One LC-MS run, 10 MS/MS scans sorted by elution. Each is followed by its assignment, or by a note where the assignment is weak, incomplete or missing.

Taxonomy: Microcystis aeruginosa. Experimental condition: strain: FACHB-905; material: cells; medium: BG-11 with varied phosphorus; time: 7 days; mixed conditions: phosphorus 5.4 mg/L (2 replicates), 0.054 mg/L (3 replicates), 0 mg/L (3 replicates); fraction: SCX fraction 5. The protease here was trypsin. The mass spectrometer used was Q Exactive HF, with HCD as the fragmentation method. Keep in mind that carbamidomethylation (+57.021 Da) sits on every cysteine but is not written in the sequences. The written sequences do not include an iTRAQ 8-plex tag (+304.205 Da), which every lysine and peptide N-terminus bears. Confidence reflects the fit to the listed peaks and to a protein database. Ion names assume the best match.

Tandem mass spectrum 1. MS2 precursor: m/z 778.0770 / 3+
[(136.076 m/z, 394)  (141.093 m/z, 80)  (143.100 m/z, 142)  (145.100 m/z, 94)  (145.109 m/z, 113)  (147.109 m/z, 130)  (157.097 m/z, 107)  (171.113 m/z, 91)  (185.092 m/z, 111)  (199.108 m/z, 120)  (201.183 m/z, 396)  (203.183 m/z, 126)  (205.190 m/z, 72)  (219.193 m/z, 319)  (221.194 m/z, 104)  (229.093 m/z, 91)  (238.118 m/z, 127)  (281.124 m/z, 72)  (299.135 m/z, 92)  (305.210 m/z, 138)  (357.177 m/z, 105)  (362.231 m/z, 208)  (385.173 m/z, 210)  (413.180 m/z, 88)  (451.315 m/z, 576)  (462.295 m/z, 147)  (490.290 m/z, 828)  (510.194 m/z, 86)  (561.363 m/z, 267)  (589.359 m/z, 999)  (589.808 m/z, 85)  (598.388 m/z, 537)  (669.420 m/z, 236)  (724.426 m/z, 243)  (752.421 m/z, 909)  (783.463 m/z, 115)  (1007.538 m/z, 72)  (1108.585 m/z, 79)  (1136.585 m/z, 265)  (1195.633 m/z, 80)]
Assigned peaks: 451.32 y1+ +K, 598.39 y2+ +F, 669.42 y3+ +A, 783.46 y4+ +N, 1195.63 y8+, 362.23 b1+ +G, 490.29 b2+ +Q, 589.36 b3+ +V, 752.42 b4+ +Y, 1007.54 b7+ +PTG, 1136.59 b8+ +E, 589.81 y8-NH3++, 462.30 a2+, 561.36 a3+, 724.43 a4+, 1108.59 a8+, 157.10 int. PS-CO, 171.11 int. PT-CO, 185.09 int. PS, 199.11 int. PT, 229.09 int. NN, 281.12 int. PSN-H2O, 299.14 int. PSN, 385.17 int. PTGE, 136.08 immonium Y, 305.21 tag ion
Leading candidate: GQVYPTGEPSNNNAFK with an M+1 precursor
Chance of being right: 0.99
Competing matches: none close
Calculated monoisotopic mass: 2330.2116 Da
Precursor neutral mass: 2331.209 Da (M+1 peak)

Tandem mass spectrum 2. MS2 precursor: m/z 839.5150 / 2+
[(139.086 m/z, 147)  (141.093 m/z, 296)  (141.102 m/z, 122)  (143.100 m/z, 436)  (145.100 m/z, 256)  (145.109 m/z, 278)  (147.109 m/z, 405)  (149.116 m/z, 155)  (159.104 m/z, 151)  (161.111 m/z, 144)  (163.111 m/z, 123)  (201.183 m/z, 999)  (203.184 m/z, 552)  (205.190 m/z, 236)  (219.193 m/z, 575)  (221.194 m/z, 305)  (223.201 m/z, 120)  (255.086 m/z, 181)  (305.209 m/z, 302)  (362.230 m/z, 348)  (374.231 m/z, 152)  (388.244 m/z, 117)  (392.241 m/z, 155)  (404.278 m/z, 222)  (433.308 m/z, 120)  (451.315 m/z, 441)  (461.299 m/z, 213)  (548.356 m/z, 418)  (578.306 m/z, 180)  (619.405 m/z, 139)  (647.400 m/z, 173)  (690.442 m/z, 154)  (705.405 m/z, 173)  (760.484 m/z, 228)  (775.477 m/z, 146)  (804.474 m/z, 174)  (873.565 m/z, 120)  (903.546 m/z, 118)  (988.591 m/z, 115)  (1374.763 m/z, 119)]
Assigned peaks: 451.32 y1+ +K, 619.41 y3+ +AP, 690.44 y4+ +A, 362.23 b1+ +G, 461.30 b2+ +V, 647.40 b4+ +SV, 760.48 b5+ +L, 873.57 b6+ +L, 988.59 b7+ +N[Deamidated], 433.31 a2+, 305.21 tag ion
Leading candidate: GVSVLLN[Deamidated]AAPK
Chance of being right: 0.98
Competing matches: none close
Calculated monoisotopic mass: 1677.0286 Da
Mass error: -7.9 ppm
Precursor neutral mass: 1677.015 Da

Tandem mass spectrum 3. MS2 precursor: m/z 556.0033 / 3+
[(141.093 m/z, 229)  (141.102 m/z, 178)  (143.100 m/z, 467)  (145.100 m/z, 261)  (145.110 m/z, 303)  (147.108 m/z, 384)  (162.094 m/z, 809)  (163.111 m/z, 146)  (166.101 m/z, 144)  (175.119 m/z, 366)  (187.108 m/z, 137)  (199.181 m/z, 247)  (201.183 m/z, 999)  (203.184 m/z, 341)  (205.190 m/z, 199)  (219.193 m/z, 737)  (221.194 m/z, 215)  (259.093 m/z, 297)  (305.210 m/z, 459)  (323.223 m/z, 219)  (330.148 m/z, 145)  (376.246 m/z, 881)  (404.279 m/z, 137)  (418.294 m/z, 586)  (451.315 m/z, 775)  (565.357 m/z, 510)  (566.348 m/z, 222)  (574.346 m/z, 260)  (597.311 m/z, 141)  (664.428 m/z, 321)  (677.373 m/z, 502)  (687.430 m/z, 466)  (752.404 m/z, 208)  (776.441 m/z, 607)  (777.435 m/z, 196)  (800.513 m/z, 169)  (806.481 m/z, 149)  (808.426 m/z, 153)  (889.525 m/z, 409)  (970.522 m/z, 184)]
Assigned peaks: 451.32 y1+ +K, 752.40 y4+ +DAD, 376.25 b1+ +A, 574.35 b3+ +PT, 687.43 b4+ +L, 800.51 b5+ +L, 305.21 tag ion
Leading candidate: APTLLIDADK with an M+1 precursor
Chance of being right: 0.99
Competing matches: none close
Calculated monoisotopic mass: 1663.9970 Da
Precursor neutral mass: 1664.988 Da (M+1 peak)

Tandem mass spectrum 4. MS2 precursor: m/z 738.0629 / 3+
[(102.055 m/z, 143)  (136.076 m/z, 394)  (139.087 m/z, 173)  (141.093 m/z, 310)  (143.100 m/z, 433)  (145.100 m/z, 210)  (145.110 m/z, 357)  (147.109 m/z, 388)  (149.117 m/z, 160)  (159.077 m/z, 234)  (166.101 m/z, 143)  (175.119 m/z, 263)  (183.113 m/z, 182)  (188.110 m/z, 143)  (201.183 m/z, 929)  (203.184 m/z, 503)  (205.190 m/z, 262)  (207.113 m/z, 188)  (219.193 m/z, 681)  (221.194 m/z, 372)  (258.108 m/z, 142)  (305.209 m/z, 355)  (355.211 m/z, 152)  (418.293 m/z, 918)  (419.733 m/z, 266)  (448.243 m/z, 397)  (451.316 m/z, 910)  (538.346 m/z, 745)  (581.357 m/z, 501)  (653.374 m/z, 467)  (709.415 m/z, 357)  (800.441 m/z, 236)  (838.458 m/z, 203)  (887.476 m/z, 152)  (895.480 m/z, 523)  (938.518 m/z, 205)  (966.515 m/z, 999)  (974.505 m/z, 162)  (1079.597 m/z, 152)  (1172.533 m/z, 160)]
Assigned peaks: 451.32 y1+ +K, 538.35 y2+ +S, 653.37 y3+ +D, 800.44 y4+ +F, 887.48 y5+ +S, 974.51 y6+ +S, 418.29 b1+ +L, 581.36 b2+ +Y, 709.42 b3+ +Q, 838.46 b4+ +E, 895.48 b5+ +G, 966.52 b6+ +A, 1079.60 b7+ +I, 938.52 a6+, 159.08 int. SA, 258.11 int. QE, 102.06 immonium E, 136.08 immonium Y, 305.21 tag ion
Leading candidate: LYQEGAISASSFDSK with an M+1 precursor
Chance of being right: 0.99
Competing matches: none close
Calculated monoisotopic mass: 2210.1680 Da
Precursor neutral mass: 2211.167 Da (M+1 peak)

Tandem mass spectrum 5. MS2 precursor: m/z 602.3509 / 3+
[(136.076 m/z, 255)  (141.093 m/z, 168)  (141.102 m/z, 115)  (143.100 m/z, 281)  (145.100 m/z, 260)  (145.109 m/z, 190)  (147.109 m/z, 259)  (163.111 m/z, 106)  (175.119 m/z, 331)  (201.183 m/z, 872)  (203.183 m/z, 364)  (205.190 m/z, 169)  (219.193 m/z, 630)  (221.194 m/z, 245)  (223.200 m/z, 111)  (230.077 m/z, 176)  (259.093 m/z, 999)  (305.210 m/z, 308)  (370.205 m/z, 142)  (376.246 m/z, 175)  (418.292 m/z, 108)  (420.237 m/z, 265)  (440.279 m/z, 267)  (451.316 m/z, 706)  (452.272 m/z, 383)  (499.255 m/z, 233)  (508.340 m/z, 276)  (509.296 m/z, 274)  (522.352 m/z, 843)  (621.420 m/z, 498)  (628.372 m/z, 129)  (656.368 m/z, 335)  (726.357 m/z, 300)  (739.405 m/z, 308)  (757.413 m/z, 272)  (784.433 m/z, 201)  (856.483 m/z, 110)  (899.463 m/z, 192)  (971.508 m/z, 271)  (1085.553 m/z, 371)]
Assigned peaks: 451.32 y1+ +K, 522.35 y2+ +A, 621.42 y3+ +V, 509.30 b2+ +FG, 656.37 b3+ +F, 757.41 b4+ +T, 856.48 b5+ +V, 971.51 b6+ +N[Deamidated], 1085.55 b7+ +N, 739.41 b4-H2O+, 628.37 a3+, 305.21 tag ion
Leading candidate: FGFTVN[Deamidated]NVVAK
Chance of being right: 0.85
Competing matches: FGFTVNN[Deamidated]VVAK (prob. 0.05)
Calculated monoisotopic mass: 1804.0344 Da
Mass error: -2.0 ppm
Precursor neutral mass: 1804.031 Da

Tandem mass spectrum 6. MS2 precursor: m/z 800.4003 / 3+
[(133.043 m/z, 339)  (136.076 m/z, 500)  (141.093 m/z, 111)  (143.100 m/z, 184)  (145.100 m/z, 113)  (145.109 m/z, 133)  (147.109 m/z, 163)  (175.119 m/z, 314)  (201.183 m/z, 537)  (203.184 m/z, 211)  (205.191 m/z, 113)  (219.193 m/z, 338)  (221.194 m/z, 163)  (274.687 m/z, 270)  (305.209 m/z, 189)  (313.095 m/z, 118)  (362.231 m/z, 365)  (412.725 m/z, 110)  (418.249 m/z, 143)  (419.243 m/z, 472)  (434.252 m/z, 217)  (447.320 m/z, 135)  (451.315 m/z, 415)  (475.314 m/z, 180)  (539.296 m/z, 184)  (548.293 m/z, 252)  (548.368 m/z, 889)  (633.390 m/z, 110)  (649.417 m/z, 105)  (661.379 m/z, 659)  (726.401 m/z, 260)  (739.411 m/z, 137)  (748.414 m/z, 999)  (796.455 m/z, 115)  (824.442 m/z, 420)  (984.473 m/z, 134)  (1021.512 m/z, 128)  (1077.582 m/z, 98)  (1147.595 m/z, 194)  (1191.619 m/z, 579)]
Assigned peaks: 451.32 y1+ +K, 548.37 y2+ +P, 274.69 y2++, 649.42 y3+ +T, 434.25 b1+ +E, 548.29 b2+ +N, 661.38 b3+ +L, 824.44 b4+ +Y, 984.47 b5+ +C, 633.39 a3+, 133.04 immonium C(cam), 136.08 immonium Y, 305.21 tag ion
Leading candidate: ENLYCCTLEDFTPK with an M+1 precursor
Chance of being right: 0.99
Competing matches: none close
Calculated monoisotopic mass: 2397.1806 Da
Precursor neutral mass: 2398.179 Da (M+1 peak)

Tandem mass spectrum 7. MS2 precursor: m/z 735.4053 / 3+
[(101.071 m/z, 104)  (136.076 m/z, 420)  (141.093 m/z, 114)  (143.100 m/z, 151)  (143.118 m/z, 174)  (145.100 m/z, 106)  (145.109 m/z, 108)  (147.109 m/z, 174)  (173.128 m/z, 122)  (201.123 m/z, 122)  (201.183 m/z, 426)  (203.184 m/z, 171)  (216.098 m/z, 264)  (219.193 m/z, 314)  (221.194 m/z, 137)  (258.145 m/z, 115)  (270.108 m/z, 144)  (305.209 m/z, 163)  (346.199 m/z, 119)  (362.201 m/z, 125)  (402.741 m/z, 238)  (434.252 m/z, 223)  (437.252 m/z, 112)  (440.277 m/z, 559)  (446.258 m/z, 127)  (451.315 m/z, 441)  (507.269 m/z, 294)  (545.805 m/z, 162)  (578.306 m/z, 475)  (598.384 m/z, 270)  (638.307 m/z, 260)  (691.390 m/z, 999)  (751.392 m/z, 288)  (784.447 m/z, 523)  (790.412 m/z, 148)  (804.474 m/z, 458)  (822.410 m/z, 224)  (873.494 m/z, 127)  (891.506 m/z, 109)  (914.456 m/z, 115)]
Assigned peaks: 451.32 y1+ +K, 598.38 y2+ +F, 784.45 y4+ +GE, 507.27 b2+ +SD, 578.31 b3+ +A, 691.39 b4+ +L, 804.47 b5+ +L, 891.51 b6+ +S, 873.49 b6-H2O+, 258.15 int. SIG, 101.07 immonium Q, 305.21 tag ion
Leading candidate: SDALLSQAESIGEFK with an M+1 precursor
Chance of being right: 0.99
Competing matches: none close
Calculated monoisotopic mass: 2202.1993 Da
Precursor neutral mass: 2203.194 Da (M+1 peak)

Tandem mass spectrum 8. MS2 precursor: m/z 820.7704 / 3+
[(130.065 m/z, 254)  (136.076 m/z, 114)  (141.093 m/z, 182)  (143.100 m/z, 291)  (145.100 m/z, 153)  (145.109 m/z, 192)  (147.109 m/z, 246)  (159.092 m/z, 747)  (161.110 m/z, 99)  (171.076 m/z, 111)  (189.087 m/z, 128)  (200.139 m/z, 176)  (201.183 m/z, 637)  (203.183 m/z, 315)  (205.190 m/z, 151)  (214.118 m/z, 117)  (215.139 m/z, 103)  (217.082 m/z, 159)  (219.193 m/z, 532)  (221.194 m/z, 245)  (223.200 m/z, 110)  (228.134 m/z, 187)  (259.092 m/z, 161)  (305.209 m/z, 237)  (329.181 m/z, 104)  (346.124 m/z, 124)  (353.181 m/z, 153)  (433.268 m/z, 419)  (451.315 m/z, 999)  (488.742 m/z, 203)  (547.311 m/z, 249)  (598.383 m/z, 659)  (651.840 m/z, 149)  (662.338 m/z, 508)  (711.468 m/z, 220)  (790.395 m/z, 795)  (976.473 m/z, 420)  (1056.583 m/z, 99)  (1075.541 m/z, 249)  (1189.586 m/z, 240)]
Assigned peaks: 451.32 y1+ +K, 598.38 y2+ +F, 711.47 y3+ +L, 1056.58 y6+ +SEE, 433.27 b1+ +Q, 547.31 b2+ +N, 662.34 b3+ +N[Deamidated], 790.40 b4+ +Q, 976.47 b5+ +W, 1075.54 b6+ +V, 1189.59 b7+ +N, 171.08 int. TS-H2O, 189.09 int. TS, 200.14 int. NI-CO, 214.12 int. VN, 215.14 int. IT, 217.08 int. SE, 228.13 int. NI, 259.09 int. EE, 329.18 int. NIT, 346.12 int. SEE, 159.09 immonium W, 305.21 tag ion
Leading candidate: QNN[Deamidated]QWVNITSEELFK with an M+1 precursor
Chance of being right: 0.90
Competing matches: none close
Calculated monoisotopic mass: 2458.2954 Da
Precursor neutral mass: 2459.289 Da (M+1 peak)

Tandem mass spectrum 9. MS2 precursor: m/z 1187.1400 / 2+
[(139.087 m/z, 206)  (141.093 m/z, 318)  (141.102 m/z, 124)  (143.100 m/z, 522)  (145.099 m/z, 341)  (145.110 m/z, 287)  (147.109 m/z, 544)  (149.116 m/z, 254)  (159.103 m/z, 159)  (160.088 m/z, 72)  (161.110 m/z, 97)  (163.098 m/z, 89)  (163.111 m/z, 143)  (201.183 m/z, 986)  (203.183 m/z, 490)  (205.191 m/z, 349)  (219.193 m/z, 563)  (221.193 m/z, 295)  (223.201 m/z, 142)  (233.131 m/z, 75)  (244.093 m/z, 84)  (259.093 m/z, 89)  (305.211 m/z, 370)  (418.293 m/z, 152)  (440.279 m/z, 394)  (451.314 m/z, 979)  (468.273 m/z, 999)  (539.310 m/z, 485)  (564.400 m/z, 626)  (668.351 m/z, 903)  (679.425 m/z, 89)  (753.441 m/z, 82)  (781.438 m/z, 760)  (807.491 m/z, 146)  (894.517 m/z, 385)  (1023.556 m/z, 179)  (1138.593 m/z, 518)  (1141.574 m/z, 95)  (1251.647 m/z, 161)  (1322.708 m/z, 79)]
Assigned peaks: 451.31 y1+ +K, 564.40 y2+ +I, 679.43 y3+ +D, 468.27 b1+ +Y, 539.31 b2+ +A, 668.35 b3+ +E, 781.44 b4+ +L, 894.52 b5+ +I, 1023.56 b6+ +E, 1138.59 b7+ +D, 1322.71 b9+ +LA, 440.28 a1+, 753.44 a4+, 244.09 int. QN[Deamidated], 305.21 tag ion
Leading candidate: YAELIEDLAQN[Deamidated]QDIK with an M+1 precursor
Chance of being right: 0.75
Competing matches: YAELIEDLAQ[Deamidated]NQDIK with an M+1 precursor (prob. 0.10)
Precursor neutral mass: 2372.265 Da (M+1 peak)

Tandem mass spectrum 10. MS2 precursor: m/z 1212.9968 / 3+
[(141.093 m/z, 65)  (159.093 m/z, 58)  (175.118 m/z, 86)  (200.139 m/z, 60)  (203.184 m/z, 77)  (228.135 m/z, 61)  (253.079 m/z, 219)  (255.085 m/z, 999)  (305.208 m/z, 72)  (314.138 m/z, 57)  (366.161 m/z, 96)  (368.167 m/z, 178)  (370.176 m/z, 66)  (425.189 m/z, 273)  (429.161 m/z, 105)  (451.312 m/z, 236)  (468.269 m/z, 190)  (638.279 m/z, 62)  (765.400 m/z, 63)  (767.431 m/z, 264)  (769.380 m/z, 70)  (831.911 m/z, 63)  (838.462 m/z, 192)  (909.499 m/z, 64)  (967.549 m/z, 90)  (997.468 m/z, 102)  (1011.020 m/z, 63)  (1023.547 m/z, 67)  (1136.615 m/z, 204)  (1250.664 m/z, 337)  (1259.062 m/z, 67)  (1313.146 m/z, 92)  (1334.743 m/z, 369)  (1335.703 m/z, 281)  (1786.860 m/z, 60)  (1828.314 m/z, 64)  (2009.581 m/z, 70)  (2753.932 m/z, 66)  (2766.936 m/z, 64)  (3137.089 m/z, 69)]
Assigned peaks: 451.31 y1+ +K, 967.55 y6+, 1335.70 y23++, 468.27 b1+ +Y, 767.43 b3+ +WL, 838.46 b4+ +A, 909.50 b5+ +A, 1023.55 b7+ +GG, 1136.62 b8+ +I, 1250.66 b9+ +N, 159.09 immonium W, 305.21 tag ion
Leading candidate: YWLAAGGINPDTDINLIAVPAAQTVANMK with an M+1 precursor
Chance of being right: 0.85
Competing matches: none close
Calculated monoisotopic mass: 3634.9643 Da
Precursor neutral mass: 3635.969 Da (M+1 peak)